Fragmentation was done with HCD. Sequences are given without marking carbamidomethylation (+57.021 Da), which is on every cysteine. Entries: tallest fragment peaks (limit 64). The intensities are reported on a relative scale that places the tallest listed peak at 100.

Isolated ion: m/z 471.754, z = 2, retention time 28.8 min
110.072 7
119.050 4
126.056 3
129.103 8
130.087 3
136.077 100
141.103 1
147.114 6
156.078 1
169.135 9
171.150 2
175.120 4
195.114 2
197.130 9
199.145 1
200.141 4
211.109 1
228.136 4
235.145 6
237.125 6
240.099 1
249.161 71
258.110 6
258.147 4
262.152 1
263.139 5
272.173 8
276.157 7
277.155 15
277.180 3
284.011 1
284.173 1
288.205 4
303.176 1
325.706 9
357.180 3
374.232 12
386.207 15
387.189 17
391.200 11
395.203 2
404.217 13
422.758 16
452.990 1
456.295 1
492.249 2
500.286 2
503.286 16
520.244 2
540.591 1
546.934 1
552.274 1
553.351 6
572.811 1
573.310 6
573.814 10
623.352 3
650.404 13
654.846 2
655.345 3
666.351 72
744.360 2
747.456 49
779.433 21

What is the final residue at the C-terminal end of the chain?
That is lysine (K).

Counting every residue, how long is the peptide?
Peptide length = 7 residues.

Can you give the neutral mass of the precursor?
Take the m/z, subtract 1.00728, multiply what remains by 2, and you get 941.493 Da.

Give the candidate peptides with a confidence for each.
YLYVQEK
Confidence in the match: 99%

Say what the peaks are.
129.103  y1-H2O
130.087  y1-NH3
136.077  imm. Y
147.114  y1
200.141  internal-VQ-CO
228.136  internal-VQ
235.145  internal-YV-CO
240.099  internal-QE-H2O
249.161  a2
258.110  internal-QE
258.147  y2-H2O
263.139  internal-YV
276.157  y2
277.155  b2
357.180  internal-VQE
386.207  y3-H2O
387.189  y3-NH3
391.200  internal-YVQ
404.217  y3
503.286  y4
520.244  internal-YVQE
666.351  y5
779.433  y6

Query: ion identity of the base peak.
m/z 136.077 is labelled imm. Y, which refers to the immonium ion of tyrosine.

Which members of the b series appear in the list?
b2.

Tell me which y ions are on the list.
y1, y2, y3, y4, y5 and y6.

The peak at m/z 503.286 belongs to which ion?
The peak at m/z 503.286 is the ion y4, which here means the last 4 residues (VQEK), charge 1+.